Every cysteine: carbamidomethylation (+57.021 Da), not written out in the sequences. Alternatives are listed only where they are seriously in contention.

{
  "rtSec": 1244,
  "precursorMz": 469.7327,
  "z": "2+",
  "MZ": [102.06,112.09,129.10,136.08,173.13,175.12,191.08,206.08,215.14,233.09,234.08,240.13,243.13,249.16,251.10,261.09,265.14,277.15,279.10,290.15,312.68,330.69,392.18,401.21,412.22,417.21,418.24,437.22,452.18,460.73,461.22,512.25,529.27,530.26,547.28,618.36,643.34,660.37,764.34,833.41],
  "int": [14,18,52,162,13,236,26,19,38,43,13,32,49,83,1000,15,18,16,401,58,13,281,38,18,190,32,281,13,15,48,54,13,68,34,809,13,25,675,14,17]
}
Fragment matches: 175.12 y1, 660.37 y5, 330.69 y5++, 412.22 y6++, 279.10 b2, 764.34 b6, 643.34 y5-NH3, 261.09 b2-H2O, 251.10 a2, 460.73 precursor-H2O++, 461.22 precursor-NH3++, 102.06 imm. E, 112.09 imm. R-NH3, 136.08 imm. Y
Ranking: {"DYKEDLR": 0.40}

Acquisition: The sample material stems from Marchantia polymorpha. Recorded for this sample: run type: fraction series; material: thallus with rhizoids; pooled conditions: Tak-1, Tak-2, Mpfer-1, Mpmri-1; extract: strong cation exchange fractionation; fraction: SCX fraction 6. The sample was digested using trypsin. Run on Q Exactive Plus, fragmented with HCD.